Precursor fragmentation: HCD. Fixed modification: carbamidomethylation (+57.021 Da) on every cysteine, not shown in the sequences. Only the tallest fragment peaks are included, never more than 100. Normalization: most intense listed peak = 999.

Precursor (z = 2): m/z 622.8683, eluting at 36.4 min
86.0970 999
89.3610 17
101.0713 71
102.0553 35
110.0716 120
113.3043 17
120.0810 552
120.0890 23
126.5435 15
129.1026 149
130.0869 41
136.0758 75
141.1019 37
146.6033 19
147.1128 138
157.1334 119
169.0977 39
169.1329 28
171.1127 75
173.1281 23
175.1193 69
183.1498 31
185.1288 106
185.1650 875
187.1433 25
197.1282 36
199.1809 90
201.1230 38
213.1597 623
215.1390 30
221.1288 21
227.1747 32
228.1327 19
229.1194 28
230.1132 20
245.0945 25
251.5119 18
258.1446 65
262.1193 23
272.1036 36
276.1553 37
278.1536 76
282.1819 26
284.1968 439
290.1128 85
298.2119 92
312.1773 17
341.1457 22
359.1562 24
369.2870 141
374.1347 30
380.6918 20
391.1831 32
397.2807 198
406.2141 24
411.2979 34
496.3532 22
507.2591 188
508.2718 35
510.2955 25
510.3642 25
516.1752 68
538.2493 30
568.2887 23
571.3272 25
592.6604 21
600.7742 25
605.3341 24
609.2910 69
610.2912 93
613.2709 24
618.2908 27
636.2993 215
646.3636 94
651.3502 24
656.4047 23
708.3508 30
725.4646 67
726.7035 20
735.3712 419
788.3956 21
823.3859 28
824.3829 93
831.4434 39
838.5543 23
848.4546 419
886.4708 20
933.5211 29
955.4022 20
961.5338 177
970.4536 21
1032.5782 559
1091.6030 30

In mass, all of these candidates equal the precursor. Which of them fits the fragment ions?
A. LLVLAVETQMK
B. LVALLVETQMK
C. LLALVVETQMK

Option B. How many b and y ions match? 8 for A, 13 for B and 10 for C.

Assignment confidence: 99%
Assigned peaks:
86.0970 L/I immonium
101.0713 Q immonium
102.0553 E immonium
129.1026 y1-H2O+
130.0869 y1-NH3+
147.1128 y1+
157.1334 internal AL-CO
171.1127 internal VA
185.1288 internal AL
185.1650 a2+
199.1809 internal LL-CO
201.1230 internal VE-CO
213.1597 b2+
227.1747 internal LL
229.1194 internal VE
230.1132 internal TQ
278.1536 y2+
284.1968 b3+
298.2119 internal ALL
341.1457 internal ETQ-H2O
359.1562 internal ETQ
369.2870 a4+
397.2807 b4+
406.2141 y3+
507.2591 y4+
510.3642 b5+
618.2908 y5-H2O+
636.2993 y5+
735.3712 y6+
848.4546 y7+
961.5338 y8+
1032.5782 y9+